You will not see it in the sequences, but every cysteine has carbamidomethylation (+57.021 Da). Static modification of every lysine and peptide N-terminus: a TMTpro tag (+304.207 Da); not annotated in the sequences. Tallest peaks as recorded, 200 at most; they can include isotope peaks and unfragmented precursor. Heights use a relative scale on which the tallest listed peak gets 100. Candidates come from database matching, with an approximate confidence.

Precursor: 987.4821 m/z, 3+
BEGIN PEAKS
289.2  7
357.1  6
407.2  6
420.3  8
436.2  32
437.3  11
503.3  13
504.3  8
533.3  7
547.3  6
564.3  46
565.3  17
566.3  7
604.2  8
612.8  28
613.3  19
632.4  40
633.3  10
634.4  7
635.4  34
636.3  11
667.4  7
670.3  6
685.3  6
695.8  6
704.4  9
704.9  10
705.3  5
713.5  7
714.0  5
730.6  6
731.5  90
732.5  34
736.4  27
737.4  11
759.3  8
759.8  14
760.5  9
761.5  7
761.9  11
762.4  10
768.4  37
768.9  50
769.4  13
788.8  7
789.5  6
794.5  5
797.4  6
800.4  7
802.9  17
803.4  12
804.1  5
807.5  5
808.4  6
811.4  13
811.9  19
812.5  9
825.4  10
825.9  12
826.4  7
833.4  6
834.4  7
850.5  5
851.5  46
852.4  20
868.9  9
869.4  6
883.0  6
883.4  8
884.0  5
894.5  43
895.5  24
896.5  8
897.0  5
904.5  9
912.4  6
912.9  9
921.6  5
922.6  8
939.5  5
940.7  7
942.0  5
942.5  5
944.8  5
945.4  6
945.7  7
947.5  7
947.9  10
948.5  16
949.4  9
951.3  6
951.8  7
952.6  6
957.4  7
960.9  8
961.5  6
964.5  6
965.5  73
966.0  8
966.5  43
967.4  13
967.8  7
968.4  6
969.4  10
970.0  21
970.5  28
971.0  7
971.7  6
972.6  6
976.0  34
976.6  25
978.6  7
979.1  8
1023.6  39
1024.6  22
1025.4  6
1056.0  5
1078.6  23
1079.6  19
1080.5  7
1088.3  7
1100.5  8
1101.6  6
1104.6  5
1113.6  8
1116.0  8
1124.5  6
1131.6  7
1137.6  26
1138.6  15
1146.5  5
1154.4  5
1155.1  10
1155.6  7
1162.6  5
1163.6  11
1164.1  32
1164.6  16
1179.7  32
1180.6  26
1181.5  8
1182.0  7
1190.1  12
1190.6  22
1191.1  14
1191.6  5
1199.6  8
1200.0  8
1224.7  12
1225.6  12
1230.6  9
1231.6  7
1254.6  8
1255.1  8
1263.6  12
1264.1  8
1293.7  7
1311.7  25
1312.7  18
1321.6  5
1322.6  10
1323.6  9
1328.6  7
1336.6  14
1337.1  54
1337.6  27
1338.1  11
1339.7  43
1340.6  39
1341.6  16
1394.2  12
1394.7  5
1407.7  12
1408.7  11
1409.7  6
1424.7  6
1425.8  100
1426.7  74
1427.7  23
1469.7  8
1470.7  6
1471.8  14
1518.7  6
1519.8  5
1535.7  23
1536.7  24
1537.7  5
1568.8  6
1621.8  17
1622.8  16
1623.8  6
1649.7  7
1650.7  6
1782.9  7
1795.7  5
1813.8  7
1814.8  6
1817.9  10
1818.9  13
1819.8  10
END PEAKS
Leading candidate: DLVVYENSSNPVCTLNDTAQFNR, 99%
PTMs: only the fixed ones | Intensity explained: 50% | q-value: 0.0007 | Source protein: NF-kappa-B-repressing factor (NKRF, O15226) | Residues the ladder does not order: N22-R23
Fragment ions: 1425.8 b10, 731.5 b4, 1426.7 b10 M+1, 965.5 y8, 1337.1 b21++, 851.5 y7, 564.3 y4, 894.5 b5, 1339.7 y11, 632.4 b3, 1340.6 y11 M+1, 1023.6 b6, 768.4 y13++, 635.4 y5, 732.5 b4 M+1, 436.2 y3, 1179.7 y10, 736.4 y6, 1137.6 b7, 1180.6 y10 M+1, 1311.7 b9, 1536.7 y13 M+1, 895.5 b5 M+1, 1078.6 y9, 1535.7 y13, 1024.6 b6 M+1, 852.4 y7 M+1, 1079.6 y9 M+1, 1312.7 b9 M+1, 565.3 y4 M+1, 1621.8 b12, 1622.8 b12 M+1, 1138.6 b7 M+1, 1407.7 b10-H2O, 1224.7 b8, 1163.6 b18++, 636.3 y5 M+1, 437.3 y3 M+1, 737.4 y6 M+1, 761.9 b11++, 969.4 y17++, 633.3 b3 M+1, 825.4 y14++, 1322.6 y11-NH3, 868.9 y15++, 1323.6 y11-NH3 M+1, 420.3 b1, 289.2 y2, 834.4 y7-NH3, 533.3 b2, 947.5 y8-H2O, 1293.7 b9-H2O, 833.4 y7-H2O, 547.3 y4-NH3, 1162.6 y10-NH3, 942.0 b14++

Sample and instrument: Organism(s): Homo sapiens. Experimental condition: strain: Ramos; material: cells; extract: streptavidin enrichment of probe-labelled proteins (protein-directed ABPP); method: TMT multiplex, MS3, Orbitrap; multiplexed conditions: DMSO or competitors FWG-1A, FWG-1B, FWG-2A, FWG-2B (50 µM, 3 h) followed by alkyne probes FWG-3A, FWG-3B, FWG-4A, FWG-4B (10 µM, 1 h); fraction: 06. Enzyme: trypsin. Peptides were fragmented with CID. Fragments were measured at unit resolution, so match them within 0.5 m/z.